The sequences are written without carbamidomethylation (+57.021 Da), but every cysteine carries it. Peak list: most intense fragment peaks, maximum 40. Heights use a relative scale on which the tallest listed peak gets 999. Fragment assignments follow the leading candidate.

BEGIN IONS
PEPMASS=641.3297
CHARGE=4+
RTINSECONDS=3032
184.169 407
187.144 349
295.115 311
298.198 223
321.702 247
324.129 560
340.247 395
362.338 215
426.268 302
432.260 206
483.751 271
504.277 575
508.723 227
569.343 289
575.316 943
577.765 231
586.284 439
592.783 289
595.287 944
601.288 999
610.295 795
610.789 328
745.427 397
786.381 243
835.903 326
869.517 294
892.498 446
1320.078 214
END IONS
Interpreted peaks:
ion	m/z
y4	504.277
y5 +A	575.316
y6 +K(ac)	745.427
y7 +F	892.498
b3 +EGH	324.129
b15^2	786.381
b16^2 +V	835.903
Proposed sequence: EGHPVTSEPSRPEPAVFK(ac)ATLDR
Est. probability: 0.90
Intensity explained: 30% | Bonds covered: 6 of 22 | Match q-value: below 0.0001 | From protein: Thiosulfate sulfurtransferase (TST, Q16762) | Protein positions: 137-159 | Organism: Homo sapiens | Order taken from the database: E1-H3, P4-A15, T20-R23

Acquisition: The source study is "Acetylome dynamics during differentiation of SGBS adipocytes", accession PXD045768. In terms of species, the sample is from Homo sapiens. Sample details: strain: SGBS; material: differentiating adipocytes (cells); treatment: adipogenic differentiation; extract: acetyl-lysine immunoaffinity enriched peptides. Peptides were generated by digestion with trypsin. The instrument in this experiment was Q Exactive HF.